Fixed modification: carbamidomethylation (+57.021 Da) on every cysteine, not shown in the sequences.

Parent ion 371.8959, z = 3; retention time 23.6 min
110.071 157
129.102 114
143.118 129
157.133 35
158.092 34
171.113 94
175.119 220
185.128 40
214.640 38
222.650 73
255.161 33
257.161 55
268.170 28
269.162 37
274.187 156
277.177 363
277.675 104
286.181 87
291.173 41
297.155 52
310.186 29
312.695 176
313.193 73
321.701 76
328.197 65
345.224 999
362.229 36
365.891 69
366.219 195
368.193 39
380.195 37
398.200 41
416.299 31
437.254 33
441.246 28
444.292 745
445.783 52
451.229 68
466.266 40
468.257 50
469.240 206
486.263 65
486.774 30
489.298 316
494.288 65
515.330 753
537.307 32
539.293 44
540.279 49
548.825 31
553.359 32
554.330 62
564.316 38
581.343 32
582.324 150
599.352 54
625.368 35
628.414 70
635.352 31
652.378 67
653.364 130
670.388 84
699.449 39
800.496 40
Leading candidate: QGKTALAVAVR, firm
Elemental formula: C48H88N16O14; Calculated mass: 1112.6666 Da; Mass error: -0.6 ppm; Explained intensity: 66%; Precursor neutral mass: 1112.666 Da
Assignments: y1 = 175.119 | y2 = 274.187 | y3 = 345.224 | y4 = 444.292 | y4++ = 222.650 | y5 = 515.330 | y6 = 628.414 | y7 = 699.449 | y8 = 800.496 | b5 = 486.263 | b6 = 599.352 | b7 = 670.388 | y2-NH3 = 257.161 | y3-NH3 = 328.197 | b3-NH3 = 297.155 | b4-NH3 = 398.200 | b5-H2O = 468.257 | b5-NH3 = 469.240 | b6-H2O = 581.343 | b6-NH3 = 582.324 | b6-H2O++ = 291.173 | b7-H2O = 652.378 | b7-NH3 = 653.364 | a2 = 158.092 | prec-H2O+++ = 365.891 | prec-NH3+++ = 366.219 | internal-AV-CO = 143.118 | internal-AL-CO = 157.133 | internal-AV = 171.113 | internal-AL = 185.128

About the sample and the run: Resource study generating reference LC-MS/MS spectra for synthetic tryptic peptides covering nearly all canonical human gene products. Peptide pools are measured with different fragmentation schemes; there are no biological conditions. Sample details: run type: standard. Fragmentation by HCD. Sample: chemically synthesised peptides.